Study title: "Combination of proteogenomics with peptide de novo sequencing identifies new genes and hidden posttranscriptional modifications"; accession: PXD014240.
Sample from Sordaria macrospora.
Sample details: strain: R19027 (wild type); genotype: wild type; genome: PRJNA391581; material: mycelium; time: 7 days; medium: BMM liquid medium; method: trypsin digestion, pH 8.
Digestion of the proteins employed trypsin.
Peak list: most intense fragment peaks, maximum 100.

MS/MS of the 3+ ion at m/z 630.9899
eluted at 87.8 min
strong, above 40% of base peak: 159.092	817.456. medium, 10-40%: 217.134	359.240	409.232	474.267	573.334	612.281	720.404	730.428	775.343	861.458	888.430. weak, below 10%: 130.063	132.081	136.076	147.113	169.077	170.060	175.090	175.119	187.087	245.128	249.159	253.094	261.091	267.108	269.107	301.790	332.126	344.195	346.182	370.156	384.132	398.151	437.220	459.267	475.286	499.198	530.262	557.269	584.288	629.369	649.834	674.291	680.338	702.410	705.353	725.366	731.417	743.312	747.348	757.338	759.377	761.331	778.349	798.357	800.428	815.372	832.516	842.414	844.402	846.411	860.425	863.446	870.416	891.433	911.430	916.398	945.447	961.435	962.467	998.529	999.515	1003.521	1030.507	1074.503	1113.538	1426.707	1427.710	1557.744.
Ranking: {"TMHELYLWPFVDAIR": 0.99}
Monoisotopic mass: 1889.9498 Da
Share of listed intensity explained: 72%
Bond coverage: 11 of 14
Protein: Beta-glucosidase cel3A (SMACR_04515, A0A8S8ZR20)
Residues: 238-252
Protein's organism: Sordaria macrospora
Neutral mass: 1889.948 Da
Order not fixed by the main ion series: T1-H3, A13-I14
Marked peaks: 175.12 -> y1 | 359.24 -> y3 | 474.27 -> y4 | 573.33 -> y5 | 720.40 -> y6 | 817.46 -> y7 | 409.23 -> y7²⁺ | 370.16 -> b3 | 499.20 -> b4 | 612.28 -> b5 | 775.34 -> b6 | 888.43 -> b7 | 1074.50 -> b8 | 800.43 -> y7-NH3 | 757.34 -> b6-H2O | 870.42 -> b7-H2O | 584.29 -> a5 | 747.35 -> a6 | 217.13 -> PF-CO internal | 245.13 -> PF internal | 267.11 -> HE internal | 269.11 -> MH internal | 344.20 -> PFV internal | 398.15 -> MHE internal | 530.26 -> PFVDA internal | 136.08 -> immonium Y | 159.09 -> immonium W
Likely also present: NGTDRFSLAMEAIDHMTGLLGNR/4 at m/z 630.56, with 346.18 -> y3 | 459.27 -> y4 | 629.37 -> y6 | 778.35 -> b7 | 861.46 -> y8 | 891.43 -> b8 | 962.47 -> b9 | 1426.71 -> y13 | 1557.74 -> y14